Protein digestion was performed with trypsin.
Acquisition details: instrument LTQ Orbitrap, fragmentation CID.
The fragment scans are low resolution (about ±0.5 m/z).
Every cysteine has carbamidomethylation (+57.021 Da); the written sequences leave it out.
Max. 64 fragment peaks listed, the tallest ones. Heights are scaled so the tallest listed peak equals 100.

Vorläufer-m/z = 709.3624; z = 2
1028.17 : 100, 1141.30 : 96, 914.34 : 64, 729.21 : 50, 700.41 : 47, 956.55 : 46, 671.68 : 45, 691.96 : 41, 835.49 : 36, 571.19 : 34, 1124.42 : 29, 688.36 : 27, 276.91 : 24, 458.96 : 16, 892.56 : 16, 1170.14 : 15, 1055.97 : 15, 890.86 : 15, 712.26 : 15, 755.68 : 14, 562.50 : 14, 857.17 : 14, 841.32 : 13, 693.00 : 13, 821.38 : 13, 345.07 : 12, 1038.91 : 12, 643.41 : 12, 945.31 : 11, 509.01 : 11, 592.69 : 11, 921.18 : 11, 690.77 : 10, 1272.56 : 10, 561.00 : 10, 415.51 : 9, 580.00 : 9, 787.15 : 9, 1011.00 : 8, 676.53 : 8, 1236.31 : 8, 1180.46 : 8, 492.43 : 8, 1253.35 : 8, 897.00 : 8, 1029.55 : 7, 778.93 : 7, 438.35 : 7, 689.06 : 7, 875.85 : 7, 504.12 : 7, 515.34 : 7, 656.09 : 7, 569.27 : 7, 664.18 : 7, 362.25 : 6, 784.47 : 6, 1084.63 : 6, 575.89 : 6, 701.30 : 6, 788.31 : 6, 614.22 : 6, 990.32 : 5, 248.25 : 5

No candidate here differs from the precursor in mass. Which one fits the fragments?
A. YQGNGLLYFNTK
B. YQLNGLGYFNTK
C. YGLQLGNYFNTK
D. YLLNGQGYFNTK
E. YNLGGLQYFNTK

D, peptide YLLNGQGYFNTK. Matched b and y ion counts: 4 for A, 7 for B, 6 for C, 14 for D and 5 for E.

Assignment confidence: 99%
Assigned peaks: y4 (509.01); y6 (729.21); y7 (857.17); y8 (914.34); y9 (1028.17); y10 (1141.30); y10++ (571.19); b2 (276.91); b4 (504.12); b5 (561.00); b6 (689.06); b10 (1170.14); y10-NH3 (1124.42); b11-H2O (1253.35); parent-H2O++ (700.41)